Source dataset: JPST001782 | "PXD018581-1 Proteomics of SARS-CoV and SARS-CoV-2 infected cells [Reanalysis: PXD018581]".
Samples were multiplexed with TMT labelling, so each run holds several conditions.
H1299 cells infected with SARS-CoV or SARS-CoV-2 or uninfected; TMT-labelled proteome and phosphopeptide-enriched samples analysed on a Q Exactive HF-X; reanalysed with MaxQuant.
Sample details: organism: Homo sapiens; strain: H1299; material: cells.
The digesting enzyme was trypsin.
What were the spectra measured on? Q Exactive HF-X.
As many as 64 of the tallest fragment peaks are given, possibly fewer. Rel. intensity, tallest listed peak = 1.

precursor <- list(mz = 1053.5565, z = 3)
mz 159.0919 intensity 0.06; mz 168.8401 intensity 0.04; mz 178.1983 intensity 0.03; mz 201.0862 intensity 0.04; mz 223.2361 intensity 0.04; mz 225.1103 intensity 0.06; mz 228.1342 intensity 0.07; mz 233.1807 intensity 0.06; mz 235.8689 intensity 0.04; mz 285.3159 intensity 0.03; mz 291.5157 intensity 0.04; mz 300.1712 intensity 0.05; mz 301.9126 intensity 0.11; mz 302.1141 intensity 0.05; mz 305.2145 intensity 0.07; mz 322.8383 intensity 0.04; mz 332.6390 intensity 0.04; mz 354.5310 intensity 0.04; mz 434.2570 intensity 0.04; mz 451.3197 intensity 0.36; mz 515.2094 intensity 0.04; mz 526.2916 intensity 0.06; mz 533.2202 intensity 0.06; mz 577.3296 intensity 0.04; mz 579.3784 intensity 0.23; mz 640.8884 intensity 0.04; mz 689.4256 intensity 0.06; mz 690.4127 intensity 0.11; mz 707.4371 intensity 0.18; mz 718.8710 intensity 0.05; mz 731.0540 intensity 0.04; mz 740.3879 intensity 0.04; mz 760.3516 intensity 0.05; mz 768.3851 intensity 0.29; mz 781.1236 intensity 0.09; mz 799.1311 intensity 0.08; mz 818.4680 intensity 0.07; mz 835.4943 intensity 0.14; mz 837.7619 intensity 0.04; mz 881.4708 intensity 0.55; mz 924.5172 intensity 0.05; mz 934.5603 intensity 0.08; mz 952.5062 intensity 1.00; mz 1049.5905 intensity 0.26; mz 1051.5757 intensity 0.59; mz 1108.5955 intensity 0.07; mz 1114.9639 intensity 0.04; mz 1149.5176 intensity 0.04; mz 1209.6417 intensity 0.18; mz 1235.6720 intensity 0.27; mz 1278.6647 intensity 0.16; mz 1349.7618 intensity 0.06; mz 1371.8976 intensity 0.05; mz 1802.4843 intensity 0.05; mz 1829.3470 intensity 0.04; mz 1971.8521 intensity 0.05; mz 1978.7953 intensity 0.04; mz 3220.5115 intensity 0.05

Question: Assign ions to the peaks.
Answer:
ion	m/z
y1	451.3197
y2	579.3784
y3	707.4371
y4	835.4943
y5	934.5603
y6	1049.5905
y7	1235.6720
b1	434.2570
b4	768.3851
b5	881.4708
b6	952.5062
b7	1051.5757
b8	1108.5955
b9	1209.6417
y3-H2O	689.4256
y3-NH3	690.4127
y4-NH3	818.4680
b10-H2O	1278.6647
a3	577.3296
a4	740.3879
a6	924.5172
int AE	201.0862
int VQ	228.1342
int LW	300.1712
int WD	302.1141
immonium W	159.0919
whole tag	305.2145

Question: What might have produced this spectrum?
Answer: (+304.21)-EGNYLAVGTSSAEVQLWDVQQQK(+304.21)
Probability correct: 0.99
Other candidates: none close